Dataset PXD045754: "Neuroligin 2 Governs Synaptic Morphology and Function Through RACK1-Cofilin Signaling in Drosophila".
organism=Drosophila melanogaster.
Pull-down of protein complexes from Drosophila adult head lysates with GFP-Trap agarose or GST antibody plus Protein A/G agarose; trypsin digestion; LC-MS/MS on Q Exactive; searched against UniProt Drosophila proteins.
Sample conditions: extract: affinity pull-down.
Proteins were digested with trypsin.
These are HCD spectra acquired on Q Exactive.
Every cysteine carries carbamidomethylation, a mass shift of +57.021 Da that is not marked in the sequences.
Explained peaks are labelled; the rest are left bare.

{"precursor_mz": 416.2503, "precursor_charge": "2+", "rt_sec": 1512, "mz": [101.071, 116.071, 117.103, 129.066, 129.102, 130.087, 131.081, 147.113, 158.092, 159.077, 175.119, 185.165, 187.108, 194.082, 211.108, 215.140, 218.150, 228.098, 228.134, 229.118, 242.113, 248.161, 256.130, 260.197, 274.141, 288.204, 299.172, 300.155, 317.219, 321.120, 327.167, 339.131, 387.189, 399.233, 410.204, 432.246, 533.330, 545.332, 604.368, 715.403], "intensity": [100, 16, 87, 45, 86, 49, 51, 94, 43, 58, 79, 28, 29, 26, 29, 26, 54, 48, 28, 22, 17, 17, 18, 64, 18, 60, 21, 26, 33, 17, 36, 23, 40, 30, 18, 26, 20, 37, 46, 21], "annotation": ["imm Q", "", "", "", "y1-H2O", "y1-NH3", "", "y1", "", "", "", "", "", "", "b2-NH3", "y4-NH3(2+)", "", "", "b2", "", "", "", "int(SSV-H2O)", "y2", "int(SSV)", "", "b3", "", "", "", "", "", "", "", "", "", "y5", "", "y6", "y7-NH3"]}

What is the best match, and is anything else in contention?
VQASSVLK
Reliability: 0.98
Lower-ranked matches: n/a

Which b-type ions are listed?
b2 and b3.

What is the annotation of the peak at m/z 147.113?
At m/z 147.113 the ion is y1, which denotes the last residue (K), charge 1+.